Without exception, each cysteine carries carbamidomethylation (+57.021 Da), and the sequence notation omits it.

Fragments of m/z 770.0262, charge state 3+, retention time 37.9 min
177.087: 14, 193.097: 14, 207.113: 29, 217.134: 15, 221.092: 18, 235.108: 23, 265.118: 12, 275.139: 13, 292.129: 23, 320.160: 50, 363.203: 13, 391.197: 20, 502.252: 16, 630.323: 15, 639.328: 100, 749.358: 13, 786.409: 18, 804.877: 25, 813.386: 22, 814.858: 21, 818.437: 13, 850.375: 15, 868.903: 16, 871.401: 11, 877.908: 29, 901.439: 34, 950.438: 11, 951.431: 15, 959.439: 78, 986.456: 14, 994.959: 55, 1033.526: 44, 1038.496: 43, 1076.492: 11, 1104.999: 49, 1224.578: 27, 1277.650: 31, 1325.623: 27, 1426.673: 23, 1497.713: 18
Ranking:
1. VGYAYEQATTWHDRQPDLSA: very high, 99%
Formula: C102H146N28O34
Matched intensity: 69%
Bonds covered: 15 of 19
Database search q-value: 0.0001
Taxon: Synechocystis sp.
Precursor neutral mass: 2307.057 Da
Fragment annotation: y2 at 177.09 | internal GY-CO at 193.10 | internal YA-CO at 207.11 | internal GY at 221.09 | internal YA at 235.11 | internal GYA at 292.13 | b3 at 320.16 | a4 at 363.20 | b4 at 391.20 | y5 at 502.25 | y13 2+ at 749.36 | y7 at 786.41 | y14-NH3 2+ at 804.88 | y14 2+ at 813.39 | y15-H2O 2+ at 868.90 | y15 2+ at 877.91 | y8 at 901.44 | y16-H2O 2+ at 950.44 | y16 2+ at 959.44 | y17 2+ at 994.96 | y9 at 1038.50 | y18 2+ at 1076.49 | y19 2+ at 1105.00 | y10 at 1224.58 | y11 at 1325.62 | y12 at 1426.67 | y13 at 1497.71

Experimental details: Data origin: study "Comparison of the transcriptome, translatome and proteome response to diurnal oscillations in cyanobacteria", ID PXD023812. Sample from Synechocystis sp. PCC 6803 substr. GT-I. Sample conditions: strain: PCC 6803 substrain GT-I; material: cells; medium: BG-11; setting: turbidostat photobioreactor, artificial day-night light regime, 7% CO2. The proteins underwent trypsin digestion. The mass spectrometer used was Q Exactive HF, with HCD as the fragmentation method.